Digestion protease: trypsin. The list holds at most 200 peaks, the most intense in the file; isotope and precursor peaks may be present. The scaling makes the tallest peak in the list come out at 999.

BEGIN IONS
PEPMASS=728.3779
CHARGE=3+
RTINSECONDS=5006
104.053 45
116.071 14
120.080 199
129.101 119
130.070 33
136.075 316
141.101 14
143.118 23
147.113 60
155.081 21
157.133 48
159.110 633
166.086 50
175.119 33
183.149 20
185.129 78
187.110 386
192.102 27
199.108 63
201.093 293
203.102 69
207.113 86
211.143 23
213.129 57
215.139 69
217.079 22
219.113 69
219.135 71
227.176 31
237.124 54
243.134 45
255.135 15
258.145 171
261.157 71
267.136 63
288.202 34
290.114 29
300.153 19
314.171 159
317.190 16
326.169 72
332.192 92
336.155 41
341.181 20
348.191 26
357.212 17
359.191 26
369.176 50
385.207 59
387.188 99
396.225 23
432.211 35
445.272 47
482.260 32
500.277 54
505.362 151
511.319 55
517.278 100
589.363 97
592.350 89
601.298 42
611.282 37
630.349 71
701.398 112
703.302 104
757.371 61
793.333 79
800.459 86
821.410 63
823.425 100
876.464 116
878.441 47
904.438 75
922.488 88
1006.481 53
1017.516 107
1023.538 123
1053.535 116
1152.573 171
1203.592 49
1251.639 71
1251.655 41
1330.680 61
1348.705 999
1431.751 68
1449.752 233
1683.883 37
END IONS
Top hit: SVAELAYTPVEFFHFIANK
Confidence: 99%
Alternative assignments: none
Chemical formula: C105H151N23O28
Matched intensity: 62%
Bonds covered: 15 of 18
Neutral mass: 2182.112 Da
Stretches of unproven order: S1-V2, A6-Y7, F13-H14
Annotated peaks: immonium F at 120.080, y1-18 at 129.101, immonium Y at 136.075, y1 at 147.113, internal-LA-28 at 157.133, a2 at 159.110, internal-LA at 185.129, b2 at 187.110, internal-TP at 199.108, internal-EL-28 at 215.139, internal-EL at 243.134, b3 at 258.145, y2 at 261.157, internal-AEL at 314.171, internal-PVE at 326.169, y3 at 332.192, internal-AYT at 336.155, internal-LAY at 348.191, a4 at 359.191, b4-18 at 369.176, internal-AELA at 385.207, b4 at 387.188, y4 at 445.272, b5-18 at 482.260, b5 at 500.277, y5 at 592.350, internal-PVEFFH at 757.371, y7 at 876.464, y8 at 1023.538, y9 at 1152.573, y10 at 1251.655, y11-18 at 1330.680, y11 at 1348.705, y12-18 at 1431.751, y12 at 1449.752, y14 at 1683.883